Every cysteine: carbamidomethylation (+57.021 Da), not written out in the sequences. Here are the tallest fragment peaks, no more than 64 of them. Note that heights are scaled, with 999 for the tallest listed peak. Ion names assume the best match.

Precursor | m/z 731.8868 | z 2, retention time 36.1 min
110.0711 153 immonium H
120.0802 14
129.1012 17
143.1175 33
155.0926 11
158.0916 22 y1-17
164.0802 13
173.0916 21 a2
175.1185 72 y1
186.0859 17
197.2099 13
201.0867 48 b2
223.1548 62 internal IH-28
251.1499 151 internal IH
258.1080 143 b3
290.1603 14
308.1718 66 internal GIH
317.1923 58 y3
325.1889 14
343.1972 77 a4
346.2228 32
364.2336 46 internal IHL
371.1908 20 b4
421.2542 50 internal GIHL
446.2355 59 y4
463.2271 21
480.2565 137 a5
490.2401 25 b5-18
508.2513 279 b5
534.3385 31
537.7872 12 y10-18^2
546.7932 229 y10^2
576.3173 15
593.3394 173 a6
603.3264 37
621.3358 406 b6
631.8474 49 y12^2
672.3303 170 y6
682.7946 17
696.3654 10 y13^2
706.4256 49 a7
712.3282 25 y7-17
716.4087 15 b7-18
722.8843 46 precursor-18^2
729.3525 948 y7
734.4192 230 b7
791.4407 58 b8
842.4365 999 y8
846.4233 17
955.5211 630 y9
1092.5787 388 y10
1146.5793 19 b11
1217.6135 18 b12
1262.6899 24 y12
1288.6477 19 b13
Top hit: AEGIHLIGPEEAAR [99%]
Mods: none
Mass error: +1.0 ppm
Protein's organism: Sordaria macrospora
Measured neutral mass: 1461.759 Da
Stretches of unproven order: P9-E10

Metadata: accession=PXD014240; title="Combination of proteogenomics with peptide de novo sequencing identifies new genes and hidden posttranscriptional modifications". The origin of the sample is Sordaria macrospora. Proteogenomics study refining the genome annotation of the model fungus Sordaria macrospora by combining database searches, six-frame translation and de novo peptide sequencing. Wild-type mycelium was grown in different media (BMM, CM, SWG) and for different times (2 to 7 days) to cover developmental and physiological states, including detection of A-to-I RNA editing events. Conditions of this sample: strain: R19027 (wild type); genotype: wild type; genome: PRJNA391581; material: mycelium; time: 7 days; medium: BMM liquid medium; method: trypsin digestion, pH 8. Enzymatic digestion was performed using trypsin.